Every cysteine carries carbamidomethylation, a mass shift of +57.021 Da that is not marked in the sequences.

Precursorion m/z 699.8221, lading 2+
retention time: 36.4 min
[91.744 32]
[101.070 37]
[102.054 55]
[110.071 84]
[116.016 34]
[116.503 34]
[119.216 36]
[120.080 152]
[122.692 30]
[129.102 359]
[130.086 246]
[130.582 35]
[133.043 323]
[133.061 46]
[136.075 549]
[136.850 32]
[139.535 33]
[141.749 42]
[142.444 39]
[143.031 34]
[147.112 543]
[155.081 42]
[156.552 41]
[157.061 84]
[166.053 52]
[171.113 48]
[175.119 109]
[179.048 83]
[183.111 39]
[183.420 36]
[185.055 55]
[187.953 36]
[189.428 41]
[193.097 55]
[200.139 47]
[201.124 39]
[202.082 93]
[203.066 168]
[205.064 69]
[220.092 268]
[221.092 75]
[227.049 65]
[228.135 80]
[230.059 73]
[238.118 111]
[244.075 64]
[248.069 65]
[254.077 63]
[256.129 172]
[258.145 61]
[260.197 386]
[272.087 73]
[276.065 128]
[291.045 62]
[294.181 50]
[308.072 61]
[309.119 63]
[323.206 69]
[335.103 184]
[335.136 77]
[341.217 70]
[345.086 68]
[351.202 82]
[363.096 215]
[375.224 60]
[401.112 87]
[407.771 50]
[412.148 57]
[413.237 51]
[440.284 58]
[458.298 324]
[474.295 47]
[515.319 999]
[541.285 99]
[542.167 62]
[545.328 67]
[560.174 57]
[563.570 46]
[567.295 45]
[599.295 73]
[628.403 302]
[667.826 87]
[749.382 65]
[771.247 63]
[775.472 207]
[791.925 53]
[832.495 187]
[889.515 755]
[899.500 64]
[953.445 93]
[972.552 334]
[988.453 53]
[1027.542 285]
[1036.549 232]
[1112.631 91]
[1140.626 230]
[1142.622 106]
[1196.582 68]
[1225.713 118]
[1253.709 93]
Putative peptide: SN[+0.9840]CM[+15.9949]GGFIGPTIK
Conf.: 0.98
PTMs: deamidation on N2 and oxidation on M4 | Mass error: -1.6 ppm | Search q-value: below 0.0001 | Protein: Uncharacterized protein (CTM62_04450, A0A2D3M3Q3) | Order taken from the database: S1-N2, P10-T11
Peak assignments: 147.112 [y1]; 260.197 [y2]; 458.298 [y4]; 515.319 [y5]; 628.403 [y6]; 775.472 [y7]; 832.495 [y8]; 889.515 [y9]; 1036.549 [y10]; 1196.582 [y11]; 203.066 [b2]; 363.096 [b3]; 771.247 [b7]; 129.102 [y1-H2O]; 130.086 [y1-NH3]; 440.284 [y4-H2O]; 972.552 [y10-CH4SO]; 185.055 [b2-H2O]; 345.086 [b3-H2O]; 560.174 [b6-CH4SO]; 335.103 [a3]; 667.826 [prec-CH4SO++]; 155.081 [int. GP]; 171.113 [int. IG]; 205.064 [int. M[+15.9949]G]; 238.118 [int. GPT-H2O]; 248.069 [int. N[+0.9840]C-CO]; 256.129 [int. GPT]; 276.065 [int. N[+0.9840]C]; 308.072 [int. CM[+15.9949]]; 120.080 [imm(F)]; 133.043 [imm(C(cam))]

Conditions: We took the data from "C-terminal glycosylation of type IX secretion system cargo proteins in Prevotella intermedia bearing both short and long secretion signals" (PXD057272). Source organism: Prevotella intermedia ATCC 25611 = DSM 20706. Experimental condition: strain: ATCC 25611; medium: brain-heart infusion and tryptic soy broth with hemin, vitamin K and cysteine; time: 24 h growth. The peptides result from digestion with trypsin. The mass spectrometer was Orbitrap Fusion Lumos.